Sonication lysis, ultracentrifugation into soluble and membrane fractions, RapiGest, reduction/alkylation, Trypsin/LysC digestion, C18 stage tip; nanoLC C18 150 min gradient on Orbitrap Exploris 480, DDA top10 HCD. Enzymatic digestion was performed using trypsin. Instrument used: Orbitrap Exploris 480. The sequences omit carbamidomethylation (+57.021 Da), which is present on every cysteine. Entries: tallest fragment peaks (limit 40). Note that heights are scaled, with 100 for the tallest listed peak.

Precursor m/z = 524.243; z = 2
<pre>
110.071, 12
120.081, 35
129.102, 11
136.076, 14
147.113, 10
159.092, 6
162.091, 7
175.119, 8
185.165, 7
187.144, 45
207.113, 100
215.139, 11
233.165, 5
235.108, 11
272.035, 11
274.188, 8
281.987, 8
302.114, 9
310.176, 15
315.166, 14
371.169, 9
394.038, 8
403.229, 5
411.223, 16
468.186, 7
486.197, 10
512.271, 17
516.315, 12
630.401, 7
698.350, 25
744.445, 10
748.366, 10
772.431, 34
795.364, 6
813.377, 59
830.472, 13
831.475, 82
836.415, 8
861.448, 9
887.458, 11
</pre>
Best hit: SFDWTTYK (99%)
Mods: none | Elemental formula: C50H66N10O15 | Monoisotopic mass: 1046.4709 Da | Explained intensity: 47% | Cleavages seen: 6 of 7 | Neutral mass: 1046.471 Da | Peptide ends: one end was not made by the enzyme | Stretches of unproven order: S1-F2
Labelled peaks: y1 = 147.113 | y2 = 310.176 | y3 = 411.223 | y4 = 512.271 | y5 = 698.350 | y6 = 813.377 | b2 = 235.108 | y1-H2O = 129.102 | y6-H2O = 795.364 | a2 = 207.113 | int(DW) = 302.114 | imm. F = 120.081 | imm. Y = 136.076 | imm. W = 159.092